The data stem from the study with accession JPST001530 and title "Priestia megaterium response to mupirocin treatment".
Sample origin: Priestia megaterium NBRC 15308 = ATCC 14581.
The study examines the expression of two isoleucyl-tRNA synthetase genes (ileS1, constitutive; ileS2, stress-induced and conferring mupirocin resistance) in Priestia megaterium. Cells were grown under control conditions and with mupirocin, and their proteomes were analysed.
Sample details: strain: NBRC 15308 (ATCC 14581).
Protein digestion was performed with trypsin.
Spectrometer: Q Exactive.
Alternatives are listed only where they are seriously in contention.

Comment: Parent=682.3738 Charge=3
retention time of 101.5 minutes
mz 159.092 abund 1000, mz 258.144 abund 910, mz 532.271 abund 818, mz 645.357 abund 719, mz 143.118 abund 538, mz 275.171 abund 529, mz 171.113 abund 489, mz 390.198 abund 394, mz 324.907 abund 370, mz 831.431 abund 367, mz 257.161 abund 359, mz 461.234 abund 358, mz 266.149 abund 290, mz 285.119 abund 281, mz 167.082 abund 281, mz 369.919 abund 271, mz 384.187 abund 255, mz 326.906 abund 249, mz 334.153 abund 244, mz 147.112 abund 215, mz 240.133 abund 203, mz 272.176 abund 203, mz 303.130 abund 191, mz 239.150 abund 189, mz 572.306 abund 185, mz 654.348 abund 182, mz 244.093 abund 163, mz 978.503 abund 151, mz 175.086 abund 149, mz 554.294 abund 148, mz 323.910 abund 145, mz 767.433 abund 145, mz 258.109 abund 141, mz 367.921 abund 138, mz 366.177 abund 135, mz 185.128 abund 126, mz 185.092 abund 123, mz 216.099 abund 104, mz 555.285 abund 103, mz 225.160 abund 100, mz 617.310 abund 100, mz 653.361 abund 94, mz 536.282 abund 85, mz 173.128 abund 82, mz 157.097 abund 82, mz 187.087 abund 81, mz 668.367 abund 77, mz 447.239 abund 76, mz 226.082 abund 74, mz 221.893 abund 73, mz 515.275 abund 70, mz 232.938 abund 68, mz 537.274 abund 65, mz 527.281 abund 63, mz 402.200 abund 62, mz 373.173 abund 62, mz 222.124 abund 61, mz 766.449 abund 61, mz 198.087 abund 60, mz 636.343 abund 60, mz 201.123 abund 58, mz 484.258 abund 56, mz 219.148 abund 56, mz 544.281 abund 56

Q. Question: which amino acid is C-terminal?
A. The residue is lysine (K).

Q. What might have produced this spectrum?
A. AVVSNTVIPSVFWIAADQK [secure]

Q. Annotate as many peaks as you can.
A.
y1 +K	147.11
y2 +Q	275.17
y3 +D	390.20
y4 +A	461.23
y5 +A	532.27
y6 +I	645.36
y7 +W	831.43
y8 +F	978.50
b2 +AV	171.11
b6	572.31
y2-18	257.16
y2-17	258.14
y3-17	373.17
y3-17^2	187.09
b6-18	554.29
b7-18	653.36
b7-17	654.35
b8-18	766.45
b8-17	767.43
a2	143.12
internal PS-28	157.10
internal PS-18	167.08
internal TV-28	173.13
internal PS	185.09
internal IA	185.13
internal NT-18	198.09
internal TV	201.12
internal NT	216.10
internal DQ	244.09
internal AAD	258.11
internal SNT-18	285.12
internal SNT	303.13
internal FW	334.15
internal VSNT	402.20
internal FWI	447.24
internal PSVFW	617.31
imm. W	159.09

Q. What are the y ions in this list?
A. y1, y2, y3, y4, y5, y6, y7 and y8.

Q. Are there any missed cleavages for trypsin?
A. Count: 0.